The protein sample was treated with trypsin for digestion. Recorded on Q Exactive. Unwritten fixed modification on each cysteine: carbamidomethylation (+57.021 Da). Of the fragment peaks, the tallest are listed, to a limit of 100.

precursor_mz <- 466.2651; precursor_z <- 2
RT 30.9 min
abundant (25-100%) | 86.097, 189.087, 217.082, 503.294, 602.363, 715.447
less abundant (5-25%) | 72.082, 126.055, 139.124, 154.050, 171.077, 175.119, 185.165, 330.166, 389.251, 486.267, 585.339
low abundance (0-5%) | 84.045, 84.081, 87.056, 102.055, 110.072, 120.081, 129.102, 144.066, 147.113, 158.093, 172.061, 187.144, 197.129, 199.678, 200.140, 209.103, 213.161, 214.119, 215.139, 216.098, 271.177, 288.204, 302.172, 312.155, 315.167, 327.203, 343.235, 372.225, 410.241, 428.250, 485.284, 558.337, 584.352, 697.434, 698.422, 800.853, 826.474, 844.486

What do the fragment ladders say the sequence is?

Precursor m/z = 466.2651, charge = 2+, neutral mass = 930.516 Da.

y ions in order from the C-terminus, measured from water plus a proton (19.018):
y1 175.119: +156.101 = R
y2 288.204: +113.085 = L/I
y3 389.251: +101.047 = T
y4 503.294: +114.043 = N
y5 602.363: +99.069 = V
y6 715.447: +113.084 = L/I
y7 844.486: +129.039 = E
Remaining mass between the last y ion and MH+: 87.04 = S

b series, read from the N-terminus, starting from a proton (1.007):
b2 217.082: +216.075 = tentatively D + T, or E + S, order unknown
b3 330.166: +113.084 = L/I

Matched peptide: SEIVNTIR. Calculated mass: 930.513 Da. The masses do not tell L from I, so that choice is not read from the ladders.

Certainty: 99%
Identified fragments: 72.08 (imm V) | 84.05 (imm E-H2O) | 86.10 (imm L/I) | 87.06 (imm N) | 102.06 (imm E) | 158.09 (y(1)-NH3) | 175.12 (y(1)) | 185.17 (int(IV-CO)) | 187.14 (int(TI-CO)) | 189.09 (a(2)) | 197.13 (int(TI-H2O)) | 213.16 (int(IV)) | 214.12 (int(VN)) | 215.14 (int(TI)) | 216.10 (int(NT)) | 217.08 (b(2)) | 271.18 (y(2)-NH3) | 288.20 (y(2)) | 302.17 (a(3)) | 312.16 (b(3)-H2O) | 315.17 (int(VNT)) | 327.20 (int(IVN)) | 330.17 (b(3)) | 372.23 (y(3)-NH3) | 389.25 (y(3)) | 428.25 (int(IVNT)) | 485.28 (y(4)-H2O) | 486.27 (y(4)-NH3) | 503.29 (y(4)) | 584.35 (y(5)-H2O) | 585.34 (y(5)-NH3) | 602.36 (y(5)) | 697.43 (y(6)-H2O) | 698.42 (y(6)-NH3) | 715.45 (y(6)) | 826.47 (y(7)-H2O) | 844.49 (y(7))